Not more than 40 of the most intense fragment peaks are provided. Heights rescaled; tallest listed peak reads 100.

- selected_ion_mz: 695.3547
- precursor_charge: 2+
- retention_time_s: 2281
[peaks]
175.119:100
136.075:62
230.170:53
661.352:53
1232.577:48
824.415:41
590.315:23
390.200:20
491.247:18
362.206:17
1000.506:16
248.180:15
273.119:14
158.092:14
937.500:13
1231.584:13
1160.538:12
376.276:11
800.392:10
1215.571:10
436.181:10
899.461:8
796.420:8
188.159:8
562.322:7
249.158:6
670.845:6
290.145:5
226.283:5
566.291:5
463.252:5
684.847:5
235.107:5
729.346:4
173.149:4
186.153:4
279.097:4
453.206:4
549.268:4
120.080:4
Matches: {"[TMT6plex]-C[Carbamidomethyl]TVAYLYDR": "99%"}
Formula: C59[13C]4H97N14[15N]O18S
Calculated mass: 1388.6961 Da
Mass error: -0.9 ppm
Bonds covered: 8 of 8
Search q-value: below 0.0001
Organism: Homo sapiens
Observed mass: 1388.695 Da
Residues whose order the peaks leave open: none
Labelled peaks:
y1: 175.119
y2: 290.145
y3: 453.206
y4: 566.291
y6: 800.392
y7: 899.461
y8: 1000.506
b1: 390.200
b2: 491.247
b3: 590.315
b4: 661.352
b5: 824.415
b6: 937.500
y1-NH3: 158.092
y2-NH3: 273.119
y3-NH3: 436.181
y4-NH3: 549.268
a1: 362.206
a2: 463.252
a3: 562.322
a5: 796.420
internal-AY: 235.107
internal-YD: 279.097
Imm-Y: 136.075
cleaved tag: 230.170

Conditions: This one is from Homo sapiens. Conditions of this sample: strain: SaOS-2; material: osteosarcoma cells; tmt mix: MST4 overexpression and empty vector control, three replicates each. Proteins were cut into peptides with trypsin. Instrument: Orbitrap Fusion, HCD.